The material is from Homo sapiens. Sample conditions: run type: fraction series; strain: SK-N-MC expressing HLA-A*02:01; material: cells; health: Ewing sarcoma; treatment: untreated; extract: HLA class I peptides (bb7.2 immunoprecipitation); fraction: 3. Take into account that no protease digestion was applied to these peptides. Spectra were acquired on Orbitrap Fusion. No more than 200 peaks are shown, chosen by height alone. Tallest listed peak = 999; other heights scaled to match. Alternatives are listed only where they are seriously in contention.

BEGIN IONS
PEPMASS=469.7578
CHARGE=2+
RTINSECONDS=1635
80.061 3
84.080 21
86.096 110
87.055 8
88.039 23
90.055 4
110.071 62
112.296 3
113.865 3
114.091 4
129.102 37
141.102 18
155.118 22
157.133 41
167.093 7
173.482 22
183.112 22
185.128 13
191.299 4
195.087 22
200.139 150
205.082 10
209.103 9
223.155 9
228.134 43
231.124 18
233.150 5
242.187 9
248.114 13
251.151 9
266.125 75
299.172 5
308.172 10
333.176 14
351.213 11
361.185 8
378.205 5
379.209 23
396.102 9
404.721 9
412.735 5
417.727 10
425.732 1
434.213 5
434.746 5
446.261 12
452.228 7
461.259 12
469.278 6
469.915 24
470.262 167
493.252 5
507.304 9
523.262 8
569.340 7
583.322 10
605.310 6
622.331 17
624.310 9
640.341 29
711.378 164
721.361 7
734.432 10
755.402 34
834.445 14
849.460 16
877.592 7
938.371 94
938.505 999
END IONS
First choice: NIAGHLKDA [almost certain, 99%]
Chemical formula: C40H67N13O13
Calculated mass: 937.4981 Da
Precursor error: +3.1 ppm
Backbone bonds with an ion: 8 of 8
Residues the ladder does not order: none
Fragment assignments: {"84.080": "Imm-K-17", "86.096": "Imm-L/I", "87.055": "a(1)", "88.039": "Imm-D", "90.055": "y(1)", "110.071": "Imm-H", "200.139": "a(2)", "205.082": "y(2)", "228.134": "b(2)", "266.125": "AGH internal", "299.172": "b(3)", "308.172": "GHL internal", "333.176": "y(3)", "379.209": "IAGH internal", "412.735": "y(8)^2+", "446.261": "y(4)", "493.252": "b(5)", "583.322": "y(5)", "622.331": "y(6)-18", "640.341": "y(6)", "711.378": "y(7)", "734.432": "b(7)", "849.460": "b(8)", "938.505": "p"}